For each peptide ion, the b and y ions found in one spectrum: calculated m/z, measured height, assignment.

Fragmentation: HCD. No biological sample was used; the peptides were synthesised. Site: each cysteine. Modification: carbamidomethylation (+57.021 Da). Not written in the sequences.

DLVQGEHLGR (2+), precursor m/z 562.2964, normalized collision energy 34
175.119 6 y1
229.118 89 b2
232.140 17 y2
328.187 13 b3
334.677 4 y6 2+
345.224 14 y3
390.188 40 b7 2+
398.707 11 y7 2+
448.241 24 y8 2+
482.283 28 y4
504.783 4 y9 2+
513.267 1 b5
611.326 11 y5
668.347 100 y6
779.368 31 b7
796.406 95 y7
892.452 1 b8
895.474 35 y8

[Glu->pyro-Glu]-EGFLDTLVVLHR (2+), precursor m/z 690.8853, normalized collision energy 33
175.119 39 y1
312.178 41 y2
316.129 13 b3
368.745 3 y6 2+
419.269 12 y7 2+
425.262 75 y3
429.213 31 b4
476.782 10 y8 2+
524.330 100 y4
533.324 9 y9 2+
544.240 24 b5
606.859 1 y10 2+
623.399 96 y5
645.288 50 b6
736.483 48 y6
758.372 8 b7
837.531 49 y7
857.440 7 b8
952.557 52 y8
956.509 1 b9
1065.641 4 y9

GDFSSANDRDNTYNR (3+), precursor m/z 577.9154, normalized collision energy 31
173.056 5 b2
175.119 3 y1
289.162 1 y2
320.124 4 b3
407.156 2 b4
452.225 2 y3
469.726 8 y7 2+
527.239 3 y8 2+
553.273 1 y4
584.260 11 y9 2+
619.779 25 y10 2+
663.295 77 y11 2+
667.316 4 y5
706.811 100 y12 2+
780.345 25 y13 2+
782.343 2 y6

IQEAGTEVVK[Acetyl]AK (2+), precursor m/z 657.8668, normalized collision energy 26
147.113 2 y1
218.150 6 y2
242.150 64 b2
371.193 24 b3
388.255 13 y3
442.230 6 b4
487.324 10 y4
537.295 2 y10 2+
586.392 7 y5
601.325 14 y11 2+
715.435 9 y6
816.483 9 y7
873.504 38 y8
944.541 38 y9
1073.584 100 y10

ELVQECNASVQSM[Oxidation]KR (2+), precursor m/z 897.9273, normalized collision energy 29
175.119 37 y1
243.134 100 b2
303.214 17 y2
342.202 32 b3
470.261 17 b4
537.281 35 y4
598.779 19 y10 2+
599.304 20 b5
663.300 26 y11 2+
665.340 45 y5
727.330 77 y12 2+
759.334 13 b6
764.408 23 y6
776.864 76 y13 2+
833.406 20 y14 2+
851.440 71 y7
873.377 7 b7
922.477 42 y8
944.414 14 b8
1036.520 44 y9
1196.551 85 y10
1325.594 75 y11
1453.652 35 y12

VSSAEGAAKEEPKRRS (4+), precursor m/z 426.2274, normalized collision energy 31
106.050 1 y1
187.108 11 b2
322.204 13 y5 2+
386.725 7 y6 2+
391.223 2 y10 3+
410.230 12 y11 3+
451.246 7 y7 2+
453.244 13 y12 3+
476.923 33 y13 3+
505.934 41 y14 3+
515.294 10 y8 2+
534.945 42 y15 3+
550.812 21 y9 2+
586.331 13 y10 2+
614.841 100 y11 2+
643.400 3 y5
679.363 73 y12 2+
714.881 46 y13 2+
758.397 6 y14 2+

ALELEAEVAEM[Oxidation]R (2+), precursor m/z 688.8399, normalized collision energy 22
175.119 8 y1
185.128 62 b2
314.171 92 b3
322.154 18 y2
427.255 40 b4
451.197 53 y3
475.716 2 y8 2+
522.234 97 y4
532.258 11 y9 2+
556.298 47 b5
596.779 31 y10 2+
621.302 60 y5
627.335 32 b6
653.321 8 y11 2+
750.345 66 y6
756.377 30 b7
821.382 100 y7
855.446 28 b8
926.483 16 b9
950.425 70 y8
1055.526 3 b10
1063.509 41 y9
1192.551 19 y10
1202.561 2 b11

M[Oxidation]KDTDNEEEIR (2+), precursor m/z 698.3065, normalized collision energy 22
175.119 23 y1
276.138 68 b2
288.203 58 y2
391.165 38 b3
417.246 14 y3
492.212 9 b4
546.288 14 y4
554.709 6 b9 2+
607.239 59 b5
624.789 9 y10 2+
675.331 9 y5
789.374 72 y6
850.325 9 b7
904.401 17 y7
979.367 6 b8
1005.448 37 y8
1108.410 38 b9
1120.475 100 y9
1221.494 15 b10

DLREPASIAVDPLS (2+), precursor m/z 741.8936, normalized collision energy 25
219.134 4 y2
316.187 90 y3
431.214 38 y4
441.738 3 b8 2+
477.256 19 b9 2+
514.262 4 b4
526.790 5 b10 2+
530.282 4 y5
584.304 14 b11 2+
601.319 8 y6
627.838 3 y12 2+
632.830 36 b12 2+
682.352 4 b6
689.372 9 b13 2+
769.384 5 b7
882.468 25 b8
953.505 20 b9
1052.573 64 b10
1167.600 100 b11

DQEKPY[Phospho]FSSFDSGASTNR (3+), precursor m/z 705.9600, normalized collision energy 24
175.119 9 y1
244.093 14 b2
289.162 4 y2
346.670 11 y7 2+
373.135 15 b3
390.210 20 y3
404.183 2 y8 2+
477.242 62 y4
477.717 11 y9 2+
494.694 4 b7 2+
501.230 4 b4
538.210 9 b8 2+
548.279 39 y5
581.726 8 b9 2+
605.300 86 y6
692.332 100 y7
712.774 33 b11 2+
756.290 26 b12 2+
784.801 5 b13 2+
807.359 98 y8
841.313 9 b6
936.894 3 y16 2+
954.428 17 y9
988.381 32 b7
1041.460 10 y10
1075.413 21 b8
1162.445 36 b9
1309.514 11 b10
1424.541 3 b11